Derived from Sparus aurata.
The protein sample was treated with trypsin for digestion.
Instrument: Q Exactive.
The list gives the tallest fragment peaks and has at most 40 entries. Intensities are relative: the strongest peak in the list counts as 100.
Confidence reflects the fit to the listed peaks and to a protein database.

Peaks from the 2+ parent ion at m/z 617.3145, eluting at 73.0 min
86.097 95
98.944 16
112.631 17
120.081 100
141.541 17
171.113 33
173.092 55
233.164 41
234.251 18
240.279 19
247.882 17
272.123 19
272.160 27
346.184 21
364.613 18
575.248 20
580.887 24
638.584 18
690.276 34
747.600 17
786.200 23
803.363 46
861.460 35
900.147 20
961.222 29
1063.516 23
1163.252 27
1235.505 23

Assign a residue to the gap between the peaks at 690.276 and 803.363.
Subtraction gives 113.087, which matches the residue mass of leucine or isoleucine (L/I) (113.084).

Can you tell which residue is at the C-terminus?
Arginine, R.

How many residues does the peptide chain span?
11 residues.

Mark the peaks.
346.184 -> y_3, 575.248 -> y_5, 690.276 -> y_6, 803.363 -> y_7, 1063.516 -> y_9, 171.113 -> b_2, 86.097 -> imm L/I, 120.081 -> imm F

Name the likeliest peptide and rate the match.
AVFILDNDGNR
Match probability: 0.99